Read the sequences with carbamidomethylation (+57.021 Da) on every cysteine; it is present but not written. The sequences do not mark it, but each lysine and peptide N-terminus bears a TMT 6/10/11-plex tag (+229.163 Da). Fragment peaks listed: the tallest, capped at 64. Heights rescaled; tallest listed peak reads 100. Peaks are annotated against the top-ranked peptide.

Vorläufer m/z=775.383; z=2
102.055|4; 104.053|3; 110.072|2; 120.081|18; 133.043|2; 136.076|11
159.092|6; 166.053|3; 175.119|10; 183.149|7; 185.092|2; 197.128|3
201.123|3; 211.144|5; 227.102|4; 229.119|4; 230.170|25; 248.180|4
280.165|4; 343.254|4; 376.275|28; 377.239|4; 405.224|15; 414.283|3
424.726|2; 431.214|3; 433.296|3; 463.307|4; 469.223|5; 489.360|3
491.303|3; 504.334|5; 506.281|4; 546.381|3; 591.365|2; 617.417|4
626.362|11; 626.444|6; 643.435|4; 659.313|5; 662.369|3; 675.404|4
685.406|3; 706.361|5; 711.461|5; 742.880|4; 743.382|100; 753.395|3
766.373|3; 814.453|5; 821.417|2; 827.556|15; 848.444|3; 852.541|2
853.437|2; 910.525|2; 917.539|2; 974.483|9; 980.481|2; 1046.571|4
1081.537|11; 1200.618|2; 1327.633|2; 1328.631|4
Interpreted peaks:
175.119: y1
469.223: y3
377.239: b1
506.281: b2
706.361: b4
1081.537: b7
405.224: y3-CH4SO
980.481: y8-CH4SO
743.382: precursor-CH4SO++
766.373: precursor-H2O++
102.055: imm. E
104.053: imm. M
120.081: imm. F
230.170: intact tag
Possible peptides:
1. FEAEFLDFM(ox)R (very likely, 90%)
PTMs: oxidation on M9; Molecular formula: C69[13C]4H105N14[15N]O20S; Theoretical neutral mass: 1548.7486 Da; Matched intensity: 47%; Backbone bonds with an ion: 5 of 9; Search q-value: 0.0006; Protein match: ATP synthase subunit alpha (atpA, A0A6P1ZNI9); Protein positions: 456-465; Protein's organism: Oceanidesulfovibrio marinus; Neutral mass: 1548.751 Da; Residues whose order the peaks leave open: A3-E4, F5-D7, F8-M9

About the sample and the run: Material from Oceanidesulfovibrio marinus was analysed. The proteins had been digested by trypsin. The peptide ions were fragmented by HCD; the mass spectrometer was Q Exactive Plus.